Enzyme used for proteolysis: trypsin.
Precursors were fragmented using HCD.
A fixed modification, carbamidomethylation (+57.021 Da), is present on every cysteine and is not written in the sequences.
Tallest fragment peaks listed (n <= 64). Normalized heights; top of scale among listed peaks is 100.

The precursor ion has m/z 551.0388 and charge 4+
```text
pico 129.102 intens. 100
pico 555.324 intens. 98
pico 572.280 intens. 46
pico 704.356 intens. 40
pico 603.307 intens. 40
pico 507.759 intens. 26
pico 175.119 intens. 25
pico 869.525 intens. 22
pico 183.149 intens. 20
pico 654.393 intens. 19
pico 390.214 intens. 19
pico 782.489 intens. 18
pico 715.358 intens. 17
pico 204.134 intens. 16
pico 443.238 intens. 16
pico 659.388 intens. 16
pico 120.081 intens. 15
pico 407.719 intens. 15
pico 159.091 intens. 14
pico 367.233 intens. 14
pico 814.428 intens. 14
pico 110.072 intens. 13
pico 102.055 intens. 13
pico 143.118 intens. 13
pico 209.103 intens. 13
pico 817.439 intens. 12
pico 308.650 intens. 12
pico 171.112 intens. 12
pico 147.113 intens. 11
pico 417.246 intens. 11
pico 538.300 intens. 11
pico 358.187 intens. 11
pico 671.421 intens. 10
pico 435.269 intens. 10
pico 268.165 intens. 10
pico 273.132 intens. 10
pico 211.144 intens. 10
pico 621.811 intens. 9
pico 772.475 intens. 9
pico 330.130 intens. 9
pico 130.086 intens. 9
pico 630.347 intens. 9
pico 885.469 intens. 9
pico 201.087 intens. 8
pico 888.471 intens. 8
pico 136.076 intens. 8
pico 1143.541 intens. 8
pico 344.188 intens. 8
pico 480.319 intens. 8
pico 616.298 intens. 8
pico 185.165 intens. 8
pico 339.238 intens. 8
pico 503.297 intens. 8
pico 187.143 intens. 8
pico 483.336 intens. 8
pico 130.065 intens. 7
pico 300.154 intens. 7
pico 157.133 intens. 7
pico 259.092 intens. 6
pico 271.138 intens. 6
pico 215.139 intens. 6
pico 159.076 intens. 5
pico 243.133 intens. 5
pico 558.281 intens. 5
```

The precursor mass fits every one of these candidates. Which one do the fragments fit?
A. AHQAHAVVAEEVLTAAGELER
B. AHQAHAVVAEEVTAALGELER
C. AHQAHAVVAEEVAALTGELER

Candidate C.

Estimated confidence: near certain
Identified fragments: 572.280 b_11++; 704.356 y_6; 603.307 y_5; 507.759 b_10++; 175.119 y_1; 715.358 b_7; 443.238 b_9++; 407.719 b_8++; 814.428 b_8; 110.072 imm(H); 102.055 imm(E); 209.103 b_2; 817.439 y_7; 308.650 b_6++; 417.246 y_3; 358.187 b_7++; 273.132 b_5++; 621.811 b_12++; 330.130 internal AEE; 885.469 b_9; 888.471 y_8; 1143.541 b_11; 616.298 b_6; 300.154 internal VAE